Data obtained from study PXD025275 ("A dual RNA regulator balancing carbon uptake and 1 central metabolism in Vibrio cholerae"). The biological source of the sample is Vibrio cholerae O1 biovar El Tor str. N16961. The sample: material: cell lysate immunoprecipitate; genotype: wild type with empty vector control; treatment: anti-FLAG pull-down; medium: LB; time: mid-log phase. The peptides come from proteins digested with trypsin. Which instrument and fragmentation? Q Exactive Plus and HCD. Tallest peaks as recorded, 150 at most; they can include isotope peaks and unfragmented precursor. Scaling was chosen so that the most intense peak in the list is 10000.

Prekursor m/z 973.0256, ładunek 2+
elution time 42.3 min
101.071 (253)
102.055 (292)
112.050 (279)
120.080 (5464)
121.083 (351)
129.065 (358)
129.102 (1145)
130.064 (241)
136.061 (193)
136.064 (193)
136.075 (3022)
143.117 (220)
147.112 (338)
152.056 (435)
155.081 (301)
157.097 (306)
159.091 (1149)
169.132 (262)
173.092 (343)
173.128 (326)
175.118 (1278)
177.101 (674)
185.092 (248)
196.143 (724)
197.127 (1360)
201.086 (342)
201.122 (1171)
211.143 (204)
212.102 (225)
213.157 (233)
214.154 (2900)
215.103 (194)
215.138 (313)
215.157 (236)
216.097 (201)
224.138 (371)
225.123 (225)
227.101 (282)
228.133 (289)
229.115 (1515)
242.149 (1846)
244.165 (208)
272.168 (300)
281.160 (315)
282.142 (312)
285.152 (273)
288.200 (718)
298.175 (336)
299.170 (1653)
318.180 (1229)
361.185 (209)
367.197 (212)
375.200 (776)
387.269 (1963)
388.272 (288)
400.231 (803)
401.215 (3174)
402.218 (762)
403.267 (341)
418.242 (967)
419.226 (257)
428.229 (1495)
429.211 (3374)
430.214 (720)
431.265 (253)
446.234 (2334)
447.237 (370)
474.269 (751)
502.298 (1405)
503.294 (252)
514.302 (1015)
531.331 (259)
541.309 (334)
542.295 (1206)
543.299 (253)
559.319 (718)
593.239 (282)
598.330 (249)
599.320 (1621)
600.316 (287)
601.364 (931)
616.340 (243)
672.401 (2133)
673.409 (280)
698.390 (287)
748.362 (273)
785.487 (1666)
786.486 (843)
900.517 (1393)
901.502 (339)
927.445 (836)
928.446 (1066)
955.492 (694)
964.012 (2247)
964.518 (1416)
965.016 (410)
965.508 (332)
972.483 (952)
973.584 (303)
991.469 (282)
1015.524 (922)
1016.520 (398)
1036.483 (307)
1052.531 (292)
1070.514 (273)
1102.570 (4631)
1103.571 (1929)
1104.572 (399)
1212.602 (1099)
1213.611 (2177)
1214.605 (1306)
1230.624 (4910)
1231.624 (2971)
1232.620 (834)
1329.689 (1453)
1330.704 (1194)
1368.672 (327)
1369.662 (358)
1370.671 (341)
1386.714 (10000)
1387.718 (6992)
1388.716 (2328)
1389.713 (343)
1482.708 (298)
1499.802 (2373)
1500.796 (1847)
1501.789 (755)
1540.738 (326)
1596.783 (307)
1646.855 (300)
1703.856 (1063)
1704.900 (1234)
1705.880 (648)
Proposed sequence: QIGFIGVQSDDIAVDVLR (0.99)
PTMs: none; Matched intensity: 76%; Bond coverage: 16 of 17; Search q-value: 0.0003; Order not shown by the fragments: Q1-I2
Fragment annotation:
y(1): 175.118
y(2): 288.200
y(3): 387.269
y(4): 502.298
y(5): 601.364
y(6): 672.401
y(7): 785.487
y(8): 900.517
y(9): 1015.524
y(10): 1102.570
y(11): 1230.624
y(12): 1329.689
y(13): 1386.714
y(14): 1499.802
y(15): 1646.855
y(16): 1703.856
b(2): 242.149
b(3): 299.170
b(4): 446.234
b(5): 559.319
b(6): 616.340
y(11)-H2O: 1212.602
y(11)-NH3: 1213.611
y(13)-NH3: 1369.662
b(2)-H2O: 224.138
b(2)-NH3: 225.123
b(3)-H2O: 281.160
b(3)-NH3: 282.142
b(4)-H2O: 428.229
b(4)-NH3: 429.211
b(5)-H2O: 541.309
b(5)-NH3: 542.295
b(6)-H2O: 598.330
b(6)-NH3: 599.320
b(7)-NH3: 698.390
b(15)-H2O: 1540.738
a(1): 101.071
a(2): 214.154
a(4): 418.242
precursor-H2O^2+: 964.012
internal GV-CO: 129.102
internal GV: 157.097
internal DI-CO: 201.122
internal VL: 213.157
internal VD: 215.103
internal QS: 216.097
internal VQ: 228.133
internal DI: 229.115
internal GVQ: 285.152
internal IGF: 318.180
internal GFIG: 375.200
internal IGFI: 431.265
imm(F): 120.080
imm(F) M+1: 121.083
a(2) M+1: 215.157
y(3) M+1: 388.272
b(4)-NH3 M+1: 430.214
b(4) M+1: 447.237
b(5)-NH3 M+1: 543.299
y(6) M+1: 673.409
y(7) M+1: 786.486
precursor-H2O^2+ M+1: 964.518
precursor-H2O^2+ M+2: 965.016
y(9) M+1: 1016.520
y(10) M+1: 1103.571
y(10) M+2: 1104.572
y(11)-NH3 M+1: 1214.605
y(11) M+1: 1231.624
y(11) M+2: 1232.620
y(13)-NH3 M+1: 1370.671
y(13) M+1: 1387.718
y(13) M+2: 1388.716
y(13) M+3: 1389.713
y(14) M+1: 1500.796
y(14) M+2: 1501.789